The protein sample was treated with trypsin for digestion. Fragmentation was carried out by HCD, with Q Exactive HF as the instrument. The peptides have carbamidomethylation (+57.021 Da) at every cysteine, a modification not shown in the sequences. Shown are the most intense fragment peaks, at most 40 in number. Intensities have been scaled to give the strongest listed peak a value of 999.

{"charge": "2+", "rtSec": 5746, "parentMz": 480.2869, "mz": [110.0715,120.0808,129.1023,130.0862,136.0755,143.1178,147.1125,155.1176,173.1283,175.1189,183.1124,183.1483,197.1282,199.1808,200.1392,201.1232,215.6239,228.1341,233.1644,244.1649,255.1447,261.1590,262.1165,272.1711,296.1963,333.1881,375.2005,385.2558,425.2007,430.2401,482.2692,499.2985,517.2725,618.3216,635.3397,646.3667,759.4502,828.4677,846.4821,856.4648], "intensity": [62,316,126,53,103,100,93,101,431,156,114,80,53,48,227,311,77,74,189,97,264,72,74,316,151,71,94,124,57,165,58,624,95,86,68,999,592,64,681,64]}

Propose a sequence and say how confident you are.
* LSLFNIPR: high

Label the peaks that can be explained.
120.0808 -> immonium F, 173.1283 -> a2, 175.1189 -> y1, 183.1124 -> b2-H2O, 200.1392 -> int(NI-CO), 201.1232 -> b2, 228.1341 -> int(NI), 233.1644 -> int(LF-CO), 255.1447 -> y2-NH3, 261.1590 -> int(LF), 262.1165 -> int(FN), 272.1711 -> y2, 296.1963 -> b3-H2O, 375.2005 -> int(LFN), 385.2558 -> y3, 482.2692 -> y4-NH3, 499.2985 -> y4, 646.3667 -> y5, 759.4502 -> y6, 828.4677 -> y7-H2O, 846.4821 -> y7

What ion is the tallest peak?
m/z 646.3667 is identified as y5, representing the last 5 residues (FNIPR), charge 1+.

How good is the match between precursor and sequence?
By calculation the m/z is 480.2873, which means an error of -0.8 ppm.

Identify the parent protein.
DUF4789 domain-containing protein (GEV33_004102, A0A8J6HQ61), residues 541 to 548.

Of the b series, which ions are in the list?
b2.